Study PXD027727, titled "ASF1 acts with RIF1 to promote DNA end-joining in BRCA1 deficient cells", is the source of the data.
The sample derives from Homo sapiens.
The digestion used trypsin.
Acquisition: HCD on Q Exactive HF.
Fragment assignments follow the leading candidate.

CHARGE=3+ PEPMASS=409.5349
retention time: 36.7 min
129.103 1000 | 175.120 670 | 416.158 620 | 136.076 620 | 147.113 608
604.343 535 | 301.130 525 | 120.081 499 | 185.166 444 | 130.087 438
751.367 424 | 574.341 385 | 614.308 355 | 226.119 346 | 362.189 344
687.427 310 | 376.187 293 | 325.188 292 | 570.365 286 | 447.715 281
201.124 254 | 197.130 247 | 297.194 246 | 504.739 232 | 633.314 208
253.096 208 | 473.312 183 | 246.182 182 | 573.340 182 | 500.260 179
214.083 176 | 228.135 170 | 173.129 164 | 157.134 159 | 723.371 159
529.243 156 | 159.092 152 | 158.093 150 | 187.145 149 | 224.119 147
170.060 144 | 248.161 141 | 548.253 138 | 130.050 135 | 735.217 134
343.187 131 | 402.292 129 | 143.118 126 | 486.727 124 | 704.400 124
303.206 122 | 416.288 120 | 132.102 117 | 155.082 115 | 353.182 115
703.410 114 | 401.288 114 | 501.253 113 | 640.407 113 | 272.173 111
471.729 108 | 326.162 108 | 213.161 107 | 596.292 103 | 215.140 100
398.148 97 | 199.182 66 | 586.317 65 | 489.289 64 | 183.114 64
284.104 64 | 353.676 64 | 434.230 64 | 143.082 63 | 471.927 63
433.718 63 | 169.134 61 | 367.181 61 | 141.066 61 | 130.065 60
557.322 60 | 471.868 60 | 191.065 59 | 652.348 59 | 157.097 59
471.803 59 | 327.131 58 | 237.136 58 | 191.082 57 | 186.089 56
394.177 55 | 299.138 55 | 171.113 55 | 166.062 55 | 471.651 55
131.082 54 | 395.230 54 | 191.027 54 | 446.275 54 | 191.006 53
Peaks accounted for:
132.102	y1 +I
343.187	b2 +WR
614.308	b5 +SPS
751.367	b6 +H
376.187	b6^2+
447.715	b7^2+ +E[Methyl]
504.739	b8^2+ +N
548.253	b9^2+ +S
201.124	y2-H2O
326.162	b2-NH3
596.292	b5-H2O
367.181	b6-H2O^2+
723.371	a6
159.092	imm. W
Proposed peptide: WRSPSHE[Methyl]NSI
Confidence: 40%
Alternatives: none of these 60%
Observed mass: 1225.583 Da